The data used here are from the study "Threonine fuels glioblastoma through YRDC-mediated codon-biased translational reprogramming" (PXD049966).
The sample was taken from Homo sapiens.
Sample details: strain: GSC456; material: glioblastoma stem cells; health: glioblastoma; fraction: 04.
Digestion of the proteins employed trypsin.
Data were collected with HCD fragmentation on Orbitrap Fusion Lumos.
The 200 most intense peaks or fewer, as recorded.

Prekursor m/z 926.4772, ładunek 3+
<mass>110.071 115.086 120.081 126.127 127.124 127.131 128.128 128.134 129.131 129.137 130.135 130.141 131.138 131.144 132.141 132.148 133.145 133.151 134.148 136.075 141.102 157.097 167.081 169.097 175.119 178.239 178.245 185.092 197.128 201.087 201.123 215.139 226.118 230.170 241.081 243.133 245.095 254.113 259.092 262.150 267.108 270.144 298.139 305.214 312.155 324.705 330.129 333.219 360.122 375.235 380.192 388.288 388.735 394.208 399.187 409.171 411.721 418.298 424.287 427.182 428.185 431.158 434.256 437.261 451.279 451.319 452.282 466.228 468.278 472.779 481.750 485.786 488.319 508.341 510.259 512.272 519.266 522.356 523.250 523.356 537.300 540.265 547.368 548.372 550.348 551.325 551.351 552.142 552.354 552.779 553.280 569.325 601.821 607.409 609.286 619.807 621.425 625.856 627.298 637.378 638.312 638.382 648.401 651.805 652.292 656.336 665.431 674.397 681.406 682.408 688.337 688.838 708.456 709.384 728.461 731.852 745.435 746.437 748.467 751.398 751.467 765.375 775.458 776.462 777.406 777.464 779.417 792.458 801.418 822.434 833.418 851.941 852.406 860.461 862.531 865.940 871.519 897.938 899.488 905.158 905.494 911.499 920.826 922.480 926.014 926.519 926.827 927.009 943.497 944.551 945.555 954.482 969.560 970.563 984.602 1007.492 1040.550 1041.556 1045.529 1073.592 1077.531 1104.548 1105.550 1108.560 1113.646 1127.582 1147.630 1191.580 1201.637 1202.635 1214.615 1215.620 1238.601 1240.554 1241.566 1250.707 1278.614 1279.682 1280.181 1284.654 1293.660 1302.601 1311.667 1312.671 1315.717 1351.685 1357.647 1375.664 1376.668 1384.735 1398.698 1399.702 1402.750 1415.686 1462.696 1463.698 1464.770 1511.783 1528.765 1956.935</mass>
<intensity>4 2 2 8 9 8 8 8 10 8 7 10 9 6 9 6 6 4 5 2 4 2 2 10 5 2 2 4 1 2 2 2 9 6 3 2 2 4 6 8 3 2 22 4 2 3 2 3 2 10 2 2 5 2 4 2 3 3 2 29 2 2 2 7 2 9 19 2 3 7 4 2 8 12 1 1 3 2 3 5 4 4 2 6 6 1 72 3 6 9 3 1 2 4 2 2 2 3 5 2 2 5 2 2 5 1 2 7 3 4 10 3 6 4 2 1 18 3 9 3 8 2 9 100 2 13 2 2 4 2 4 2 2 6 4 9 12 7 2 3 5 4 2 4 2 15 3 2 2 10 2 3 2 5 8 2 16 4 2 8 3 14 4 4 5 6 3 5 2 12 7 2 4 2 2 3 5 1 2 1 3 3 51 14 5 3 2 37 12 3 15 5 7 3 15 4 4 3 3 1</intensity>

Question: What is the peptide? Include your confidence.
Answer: (tmtpro)-FVPQPAEELSPSSPM(ox)DAWILSR [99%]

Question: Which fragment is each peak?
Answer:
| m/z | ion |
|---|---|
| 776.462 | b4 |
| 551.351 | b2 |
| 1311.667 | y12-64 |
| 1375.664 | y12 |
| 427.182 | PAEE internal |
| 298.139 | PAE internal |
| 452.282 | b1 |
| 745.435 | y6 |
| 1040.550 | y9-64 |
| 1398.698 | y13-64 |
| 1462.696 | y13 |
| 1104.548 | y9 |
| 1312.671 | y12-64 isotope |
| 777.464 | b4 isotope |
| 1202.635 | b8 |
| 1376.668 | y12 isotope |
| 130.141 | reporter ion |
| 944.551 | b6 |
| 375.235 | y3 |
| 688.337 | y12^2 |
| 129.131 | reporter ion |
| 169.097 | PA internal |
| 226.118 | PQ internal |
| 552.779 | y9^2 |
| 748.467 | a4 |
| 127.124 | reporter ion |
| 131.138 | reporter ion |
| 132.141 | reporter ion |
| 126.127 | reporter ion |
| 127.131 | reporter ion |
| 1073.592 | b7 |
| 262.150 | y2 |
| 488.319 | y4 |
| 128.134 | reporter ion |
| 128.128 | reporter ion |
| 129.137 | reporter ion |
| 1214.615 | y11-64 |
| 674.397 | y5 |
| 130.135 | reporter ion |
| 1402.750 | b10 |
| 131.144 | reporter ion |
| 1127.582 | y10-64 |
| 259.092 | EE internal |
| 552.354 | b2 isotope |
| 860.461 | y7 |
| 132.148 | reporter ion |
| 133.145 | reporter ion |
| 175.119 | y1 |
| 1191.580 | y10 |
| 134.148 | reporter ion |
| 1278.614 | y11 |
| 652.292 | PQPAEE internal |
| 1399.702 | y13-64 isotope |
| 523.356 | a2 |
| 1315.717 | b9 |
| 627.298 | PAEELS internal |
| 133.151 | reporter ion |
| 185.092 | SP internal |
| 1041.556 | y9-64 isotope |
| 1105.550 | y9 isotope |
| 305.214 | cleaved tag |
| 540.265 | PAEEL internal |
| 1463.698 | y13 isotope |
| 141.102 | PA-28 internal |
| 1511.783 | y14-64 |
| 688.838 | y12^2 isotope |
| 523.250 | PQPAE internal |
| 746.437 | y6 isotope |
| 553.280 | y9^2 isotope |
| 1384.735 | b10-18 |
| 241.081 | EE-18 internal |
| 215.139 | EL-28 internal |
| 431.158 | PM(ox)DA internal |
| 394.208 | PQPA internal |
| 245.095 | PM(ox) internal |
| 157.097 | SP-28 internal |
| 330.129 | AEE internal |
| 424.287 | a1 |
| 243.133 | EL internal |
| 1215.620 | y11-64 isotope |
| 360.122 | PM(ox)D internal |
| 201.087 | AE internal |
| 120.081 | immonium F |
| 167.081 | SP-18 internal |
| 943.497 | y8-64 |
| 428.185 | PAEE internal isotope |
| 1007.492 | y8 |
| 201.123 | LS internal |
| 1357.647 | y12-18 |
| 945.555 | b6 isotope |
| 648.401 | b3 |
| 656.336 | y12-64^2 |
| 731.852 | y13^2 |
| 197.128 | VP internal |
Probably mixed in: (tmtpro)-YGIIC(cam)M(ox)EDLIHEIYTVGK(tmtpro) (3+, m/z 926.83): y1 451.319, y2 508.341, y3 607.409, b3 638.382, y4 708.456, b4 751.467, y5 871.519, b5 911.499, y6 984.602, y7 1113.646, y8 1250.707, b8 1302.601, b9 1415.686, b10 1528.765